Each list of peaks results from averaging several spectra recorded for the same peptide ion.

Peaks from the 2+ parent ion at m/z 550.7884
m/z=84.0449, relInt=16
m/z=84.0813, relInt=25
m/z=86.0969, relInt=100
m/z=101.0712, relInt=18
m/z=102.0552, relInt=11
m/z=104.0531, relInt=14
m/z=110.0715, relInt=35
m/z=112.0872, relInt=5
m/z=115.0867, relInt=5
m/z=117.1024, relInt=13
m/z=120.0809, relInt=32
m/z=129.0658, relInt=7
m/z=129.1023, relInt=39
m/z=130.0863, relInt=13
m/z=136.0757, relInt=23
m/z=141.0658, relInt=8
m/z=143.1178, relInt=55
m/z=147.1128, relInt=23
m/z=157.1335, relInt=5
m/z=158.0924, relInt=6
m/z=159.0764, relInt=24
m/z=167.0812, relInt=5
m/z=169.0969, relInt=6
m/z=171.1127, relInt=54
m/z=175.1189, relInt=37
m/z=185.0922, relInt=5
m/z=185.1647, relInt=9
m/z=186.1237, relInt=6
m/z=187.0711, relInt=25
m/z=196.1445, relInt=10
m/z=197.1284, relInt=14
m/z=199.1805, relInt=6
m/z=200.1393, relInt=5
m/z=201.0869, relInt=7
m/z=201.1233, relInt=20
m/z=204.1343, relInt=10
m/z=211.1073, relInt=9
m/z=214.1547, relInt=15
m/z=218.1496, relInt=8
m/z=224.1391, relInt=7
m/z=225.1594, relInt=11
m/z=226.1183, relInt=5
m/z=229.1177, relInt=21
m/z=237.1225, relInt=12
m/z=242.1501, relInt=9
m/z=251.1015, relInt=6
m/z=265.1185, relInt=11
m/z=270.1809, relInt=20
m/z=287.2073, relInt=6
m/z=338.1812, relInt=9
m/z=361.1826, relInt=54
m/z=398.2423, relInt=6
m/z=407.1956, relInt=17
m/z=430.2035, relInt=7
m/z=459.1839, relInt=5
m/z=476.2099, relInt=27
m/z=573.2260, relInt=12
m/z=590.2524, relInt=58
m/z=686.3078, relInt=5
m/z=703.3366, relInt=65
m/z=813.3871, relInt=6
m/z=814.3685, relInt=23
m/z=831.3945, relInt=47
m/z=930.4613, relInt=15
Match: GLVQINN[Deamidated]GER
Probability correct: 0.99
Also possible: none
PTMs: deamidation on N7
Molecular formula: C45H77N15O17
Theoretical neutral mass: 1099.5622 Da
Intensity explained: 62%
Order not fixed by the main ion series: G1-L2, G8-E9
Fragment annotation:
84.0449 immonium E-H2O
86.0969 immonium L/I
101.0712 immonium Q
102.0552 immonium E
112.0872 immonium R-NH3
143.1178 a2
158.0924 y1-NH3
159.0764 internal GE-CO
171.1127 b2
175.1189 y1
187.0711 internal GE
214.1547 internal QI-CO
242.1501 internal QI
270.1809 b3
361.1826 y3
398.2423 b4
407.1956 y7-H2O++
459.1839 y4-NH3
476.2099 y4
573.2260 y5-NH3
590.2524 y5
686.3078 y6-NH3
703.3366 y6
813.3871 y7-H2O
814.3685 y7-NH3
831.3945 y7
930.4613 y8

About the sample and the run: organism=Escherichia coli. Fragmentation by HCD.